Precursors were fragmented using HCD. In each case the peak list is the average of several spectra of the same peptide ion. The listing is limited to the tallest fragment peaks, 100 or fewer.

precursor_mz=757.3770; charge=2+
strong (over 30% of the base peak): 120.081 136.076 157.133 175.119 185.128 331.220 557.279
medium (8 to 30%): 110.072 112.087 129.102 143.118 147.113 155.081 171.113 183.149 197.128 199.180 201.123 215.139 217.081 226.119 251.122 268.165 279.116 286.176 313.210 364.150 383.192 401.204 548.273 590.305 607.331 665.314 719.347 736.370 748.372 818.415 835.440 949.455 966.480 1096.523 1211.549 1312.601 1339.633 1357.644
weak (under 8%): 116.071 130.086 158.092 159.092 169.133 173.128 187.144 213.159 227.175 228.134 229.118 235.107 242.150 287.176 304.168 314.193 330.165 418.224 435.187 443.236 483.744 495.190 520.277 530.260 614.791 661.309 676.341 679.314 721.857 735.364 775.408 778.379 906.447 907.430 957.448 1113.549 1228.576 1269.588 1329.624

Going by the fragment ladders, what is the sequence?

With a charge of 2+, the precursor at m/z 757.3770 amounts to 1512.739 Da as a neutral molecule.

y series | from C-terminus | start H2O + H+ (19.018):
y1 175.119: +156.101 = R
y2 331.220: +156.101 = R
y4 607.331: +276.111 = a gap that may be E + F (this step gives no order)
y5 736.370: +129.039 = E
y6 835.440: +99.070 = V
y7 966.480: +131.040 = M
y8 1113.549: +147.069 = F
y9 1228.576: +115.027 = D
y10 1329.624: +101.048 = T
What is left from the last y ion to MH+: 184.12 = a gap that may be A + L/I (this step gives no order)

b ladder, read from the N-terminal end, beginning with a proton (1.007):
b2 185.128: +184.121 = a gap that may be A + L/I (this step gives no order)
b3 286.176: +101.048 = T
b4 401.204: +115.028 = D
b5 548.273: +147.069 = F
b6 679.314: +131.041 = M
b7 778.379: +99.065 = V
b8 907.430: +129.051 = E
b 1339.633: +432.203 = a stretch that the mass alone does not identify
Final b -> MH+ less water: 156.10 = R

Combined: {184.121}TDFMVE{276.111}RR. These steps give only the mass of each gap.

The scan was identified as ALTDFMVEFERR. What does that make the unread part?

AL weighs 184.121, for the gap of 184.121.
FE weighs 276.111, for the gap of 276.111.
The whole peptide comes to 1512.739 Da, against 1512.739 measured.

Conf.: 0.99
Fragment assignments: {"y8^2": 557.279, "y1": 175.119, "a2": 157.133, "b2": 185.128, "Imm-F": 120.081, "y2": 331.220, "y6-NH3": 818.415, "y5-NH3": 719.347, "y7-NH3": 949.455, "y10^2": 665.314, "TDF internal": 364.150, "y4": 607.331, "y10-NH3": 1312.601, "Imm-R-NH3": 112.087, "LT internal": 215.139, "b5": 548.273, "b4": 401.204, "y4-NH3": 590.305, "y8-NH3": 1096.523, "prec-H2O^2": 748.372, "TD internal": 217.081, "y5": 736.370, "y9-NH3": 1211.549, "b3-H2O": 268.165, "y2-H2O": 313.210, "y6": 835.440, "VE-CO internal": 201.123, "b11": 1339.633, "b3": 286.176, "LT-H2O internal": 197.128, "y7": 966.480, "FM internal": 279.116, "b4-H2O": 383.192, "FM-CO internal": 251.122, "y2-NH3": 314.193, "VE internal": 229.118, "b6": 679.314, "a5": 520.277, "y9^2": 614.791, "LT-CO internal": 187.144, "y1-NH3": 158.092, "y11^2": 721.857, "y7^2": 483.744, "LTD internal": 330.165, "b5-H2O": 530.260, "y10": 1329.624, "b8": 907.430, "y3-NH3": 443.236, "y8": 1113.549, "y6^2": 418.224, "y9": 1228.576, "TDFM internal": 495.190, "b7": 778.379}